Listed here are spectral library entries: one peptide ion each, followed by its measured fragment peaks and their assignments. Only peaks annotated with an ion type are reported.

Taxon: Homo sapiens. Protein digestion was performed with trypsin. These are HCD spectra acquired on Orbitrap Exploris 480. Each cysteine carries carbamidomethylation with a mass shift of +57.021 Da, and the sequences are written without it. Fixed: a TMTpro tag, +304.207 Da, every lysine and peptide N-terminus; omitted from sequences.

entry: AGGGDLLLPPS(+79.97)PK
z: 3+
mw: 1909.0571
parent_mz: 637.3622
MZ            Height (%)    annotation
=========================================
195.1127      4             int. PP
265.0583      5             int. PS(+79.97)
274.6896      5             y2^2+
305.2146      28            intact tag
309.2009      6             y3-H3PO4^2+
357.7268      8             y4-H3PO4^2+
362.1108      19            int. PPS(+79.97)
376.2514      11            b1
406.7153      7             y4^2+
415.2592      12            b2-H2O
451.3199      100           y1
455.2419      67            y5^2+
548.3729      59            y2
604.7035      4             precursor-H3PO4^3+
605.0361      7             precursor-H3PO4^3+ isotope
617.3938      20            y3-H3PO4
662.3425      82            b5
714.4449      12            y4-H3PO4
747.4340      9             a6
775.4272      79            b6
811.4984      7             y5-H3PO4
860.5146      8             a7
888.5101      55            b7
909.4765      5             y5
955.5315      6             precursor^2+
1001.5978     11            b8
Match confidence: 99%

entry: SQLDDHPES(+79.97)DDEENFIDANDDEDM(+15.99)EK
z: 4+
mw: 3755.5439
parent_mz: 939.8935
MZ            Height (%)    annotation
=========================================
110.0713      11            imm. H
120.0808      80            imm. F
187.0716      8             int. DA
305.2145      17            intact tag
392.2465      9             b1
451.3202      100           y1
500.7554      9             b6^2+
520.3042      10            b2
562.3534      13            y2-H2O
580.3630      54            y2
613.8022      18            b8^2+
624.1532      8             int. PES(+79.97)DD
633.3920      9             b3
648.3130      10            b9-H3PO4^2+
663.3996      22            y3-CH4SO
705.8258      11            b10-H3PO4^2+
727.3969      22            y3
748.4160      28            b4
763.3405      33            b11-H3PO4^2+
778.4271      19            y4-CH4SO
812.3279      28            b11^2+
827.8621      24            b12-H3PO4^2+
842.4262      25            y4
863.4438      42            b5
876.8499      28            b12^2+
892.3835      28            b13-H3PO4^2+
907.4688      13            y5-CH4SO
949.4040      72            b14-H3PO4^2+
972.5045      14            a6
989.3892      11            b14-H2O^2+
998.3921      42            b14^2+
1000.5068     72            b6
1022.5009     8             y6-CH4SO
1022.9412     21            b15-H3PO4^2+
1071.9291     11            b15^2+
1136.9937     12            b17-H3PO4^2+
1201.5170     8             y7
Match confidence: 99%

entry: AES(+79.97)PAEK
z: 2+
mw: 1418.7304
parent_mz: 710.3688
MZ            Height (%)    annotation
=========================================
305.2145      31            intact tag
348.2568      14            a1
376.2518      34            b1
451.3199      48            y1
477.2992      5             a2
505.2937      27            b2
574.3156      80            b3-H3PO4
580.3623      21            y2
651.3989      9             y3
661.3857      100           precursor-H3PO4^2+
671.3698      5             b4-H3PO4
742.4043      9             b5-H3PO4
748.4523      76            y4
817.4743      14            y5-H3PO4
871.4489      17            b6-H3PO4
946.5178      16            y6-H3PO4
969.4271      5             b6
Match confidence: 90%

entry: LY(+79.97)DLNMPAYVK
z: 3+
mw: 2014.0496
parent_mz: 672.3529
MZ            Height (%)    annotation
=========================================
136.0757      21            imm. Y
141.1024      21            int. PA-CO
169.0971      47            int. PA
305.2140      22            intact tag
332.1609      15            int. PAY
390.3048      11            a1
418.2985      33            b1
431.2266      7             int. PAYV
451.3195      99            y1
550.3882      65            y2
661.3237      10            b2
713.4506      42            y3
776.3544      100           b3
784.4884      19            y4
881.5400      27            y5
889.4383      32            b4
1003.4824     60            b5
1134.5275     15            b6
Match confidence: 90%